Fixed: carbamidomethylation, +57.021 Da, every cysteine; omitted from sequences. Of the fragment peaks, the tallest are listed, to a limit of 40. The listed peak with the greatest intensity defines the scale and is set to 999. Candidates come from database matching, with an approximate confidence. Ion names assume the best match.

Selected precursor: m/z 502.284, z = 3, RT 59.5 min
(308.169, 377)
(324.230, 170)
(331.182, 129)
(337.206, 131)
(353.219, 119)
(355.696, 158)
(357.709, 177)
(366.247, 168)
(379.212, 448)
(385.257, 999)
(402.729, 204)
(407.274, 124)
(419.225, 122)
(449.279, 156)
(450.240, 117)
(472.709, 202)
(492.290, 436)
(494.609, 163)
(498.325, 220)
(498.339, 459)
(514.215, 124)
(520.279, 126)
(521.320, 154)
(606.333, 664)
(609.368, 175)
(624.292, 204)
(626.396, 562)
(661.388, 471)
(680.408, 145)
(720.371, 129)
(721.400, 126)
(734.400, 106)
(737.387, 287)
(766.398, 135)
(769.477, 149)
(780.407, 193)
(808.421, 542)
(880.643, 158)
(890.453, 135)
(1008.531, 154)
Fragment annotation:
385.257 y3
498.339 y4
626.396 y5
308.169 b3
379.212 b4
492.290 b5
606.333 b7
737.387 b8
808.421 b9
609.368 y5-NH3
680.408 y6-NH3
324.230 int IPI
ID: GIHAIGGMAAQIPIR - firm
Molecular formula: C66H113N21O17S; Matched intensity: 54%; Backbone bonds with an ion: 9 of 14; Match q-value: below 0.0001; Residues whose order the peaks leave open: G1-H3, P13-R15

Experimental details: Organism: Flavobacterium johnsoniae. Sample conditions: medium: CYE medium. The enzyme used for digestion was trypsin. Instrument: timsTOF Pro.